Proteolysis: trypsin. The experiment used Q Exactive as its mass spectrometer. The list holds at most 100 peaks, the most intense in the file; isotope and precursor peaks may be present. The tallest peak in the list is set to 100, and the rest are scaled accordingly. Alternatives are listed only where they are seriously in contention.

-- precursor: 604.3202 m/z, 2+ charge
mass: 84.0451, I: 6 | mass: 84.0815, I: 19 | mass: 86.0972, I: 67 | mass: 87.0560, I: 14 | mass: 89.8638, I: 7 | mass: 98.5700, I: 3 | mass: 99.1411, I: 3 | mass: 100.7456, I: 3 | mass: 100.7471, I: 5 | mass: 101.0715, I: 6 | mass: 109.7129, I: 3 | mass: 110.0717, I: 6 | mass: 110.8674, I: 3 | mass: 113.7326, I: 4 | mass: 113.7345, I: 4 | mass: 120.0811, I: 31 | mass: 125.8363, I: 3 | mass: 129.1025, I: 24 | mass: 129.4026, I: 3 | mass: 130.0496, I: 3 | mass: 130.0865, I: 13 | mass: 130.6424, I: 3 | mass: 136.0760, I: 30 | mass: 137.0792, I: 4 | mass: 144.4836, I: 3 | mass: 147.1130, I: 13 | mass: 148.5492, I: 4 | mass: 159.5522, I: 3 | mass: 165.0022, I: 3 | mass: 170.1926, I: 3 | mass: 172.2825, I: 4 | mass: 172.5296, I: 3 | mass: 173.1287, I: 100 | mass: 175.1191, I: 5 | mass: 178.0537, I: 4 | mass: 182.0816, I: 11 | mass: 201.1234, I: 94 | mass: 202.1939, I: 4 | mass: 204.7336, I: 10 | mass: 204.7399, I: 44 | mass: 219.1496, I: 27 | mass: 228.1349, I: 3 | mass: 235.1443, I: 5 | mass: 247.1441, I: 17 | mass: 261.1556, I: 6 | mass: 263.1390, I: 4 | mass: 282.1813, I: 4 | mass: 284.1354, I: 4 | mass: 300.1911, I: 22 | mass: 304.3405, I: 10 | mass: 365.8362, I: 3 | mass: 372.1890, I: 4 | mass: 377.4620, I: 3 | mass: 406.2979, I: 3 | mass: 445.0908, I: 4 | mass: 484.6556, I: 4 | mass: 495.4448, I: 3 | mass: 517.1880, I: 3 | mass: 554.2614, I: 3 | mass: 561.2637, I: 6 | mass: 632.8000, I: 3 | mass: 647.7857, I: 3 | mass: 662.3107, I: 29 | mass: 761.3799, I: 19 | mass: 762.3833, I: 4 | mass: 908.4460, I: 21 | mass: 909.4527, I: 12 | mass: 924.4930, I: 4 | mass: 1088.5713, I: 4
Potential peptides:
* SLVFVTGNENK: 0.99
Chemical formula: C53H86N14O18
Calculated mass: 1206.6245 Da
Error: +1.2 ppm
Intensity explained: 68%
Backbone bonds with an ion: 7 of 10
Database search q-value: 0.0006
Peaks accounted for:
a2 173.13
b2 201.12
Imm-L/I 86.10
Imm-F 120.08
y6 662.31
internal VF-CO 219.15
y1-H2O 129.10
b3 300.19
y8 908.45
Imm-K-NH3 84.08
y7 761.38
internal VF 247.14
Imm-N 87.06
y1 147.11
y1-NH3 130.09
y8 iso1 909.45
y2 261.16
y5 561.26
Imm-E-H2O 84.05
y3-H2O 372.19
y7 iso1 762.38
b3-H2O 282.18